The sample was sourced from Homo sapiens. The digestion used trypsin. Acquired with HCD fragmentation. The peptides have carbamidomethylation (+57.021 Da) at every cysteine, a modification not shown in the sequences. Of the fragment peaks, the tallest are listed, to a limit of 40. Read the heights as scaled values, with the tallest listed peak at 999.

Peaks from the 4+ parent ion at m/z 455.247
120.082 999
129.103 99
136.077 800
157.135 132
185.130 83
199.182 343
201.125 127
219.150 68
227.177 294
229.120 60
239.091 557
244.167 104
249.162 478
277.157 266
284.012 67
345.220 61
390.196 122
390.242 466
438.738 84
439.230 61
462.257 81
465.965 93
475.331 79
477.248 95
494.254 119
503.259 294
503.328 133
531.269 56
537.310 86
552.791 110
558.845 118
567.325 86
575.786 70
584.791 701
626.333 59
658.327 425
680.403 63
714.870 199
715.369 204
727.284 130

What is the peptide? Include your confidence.
ILYLFYEDM(ox)KKNPK
Posterior probability: 0.99

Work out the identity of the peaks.
120.082 = imm F, 129.103 = y1-H2O, 136.077 = imm Y, 199.182 = a2, 227.177 = b2, 244.167 = y2, 249.162 = internal LY-CO, 277.157 = internal LY, 390.196 = y9+++, 390.242 = b3, 438.738 = y7++, 475.331 = a4, 494.254 = y8-H2O++, 503.259 = y8++, 503.328 = b4, 531.269 = y12+++, 537.310 = internal LYLF, 552.791 = y9-CH4SO++, 575.786 = y9-H2O++, 584.791 = y9++, 658.327 = y10++, 714.870 = y11++, 715.369 = y11++ isotope

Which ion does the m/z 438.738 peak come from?
You are looking at y7++ at m/z 438.738, which corresponds to the last 7 residues (DMKKNPK), charge 2+.

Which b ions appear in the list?
b2, b3 and b4.

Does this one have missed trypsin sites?
The enzyme failed to cut after K10 and K11, giving a count of 2.

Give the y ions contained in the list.
y2, y7, y8, y9, y10, y11 and y12.